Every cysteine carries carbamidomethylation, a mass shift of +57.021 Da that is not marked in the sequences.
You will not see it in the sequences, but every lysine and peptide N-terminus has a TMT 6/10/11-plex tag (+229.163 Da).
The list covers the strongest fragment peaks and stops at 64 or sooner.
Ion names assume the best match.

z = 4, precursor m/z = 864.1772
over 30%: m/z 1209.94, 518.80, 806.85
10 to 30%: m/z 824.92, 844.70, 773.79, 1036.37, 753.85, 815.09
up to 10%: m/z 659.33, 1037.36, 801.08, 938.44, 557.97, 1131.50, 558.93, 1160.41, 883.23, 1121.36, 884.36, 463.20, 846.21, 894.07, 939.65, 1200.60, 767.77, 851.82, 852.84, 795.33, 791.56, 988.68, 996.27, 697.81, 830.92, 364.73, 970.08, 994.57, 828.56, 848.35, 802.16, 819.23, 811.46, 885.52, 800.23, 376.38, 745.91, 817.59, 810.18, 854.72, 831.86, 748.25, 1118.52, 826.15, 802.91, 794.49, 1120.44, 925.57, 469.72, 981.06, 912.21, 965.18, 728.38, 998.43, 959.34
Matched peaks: y2 +SK at 463.20 | y4 +PV at 659.33 | y7 +PLS[Phospho] at 1036.37 | y7++ at 518.80 | b12++ at 753.85 | b20++ at 1131.50 | b22++ +GV at 1209.94 | y5-H3PO4 at 728.38 | y14-H2O++ at 824.92 | y15-H3PO4++ at 828.56 | y7 13C at 1037.36
Putative peptide: GDIFDGTSFSHLPPSSSDGQGVPLS[Phospho]PVSK - 98%
Molecular formula: C144[13C]8H236N35[15N]2O52P | Calculated monoisotopic mass: 3452.6907 Da | Error: -3.2 ppm | Explained intensity: 48% | Source protein: Zinc finger homeobox protein 3 (ZFHX3, Q15911) | Residues: 2762-2790 | Protein's organism: Homo sapiens

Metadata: The sample analysed here came from Homo sapiens. Nuclear/cytosolic fractionation; LysC/trypsin digestion, TMT labelling and pooling, Fe-NTA phosphopeptide enrichment, high-pH reversed-phase fractionation (6 fractions); nanoLC on Accucore150 C18, Orbitrap Fusion Lumos, SPS-MS3 TMT. Protease for the digest: trypsin. MS/MS on Orbitrap Fusion Lumos, fragmentation by CID. Expect fragment mass errors of up to 0.5 m/z.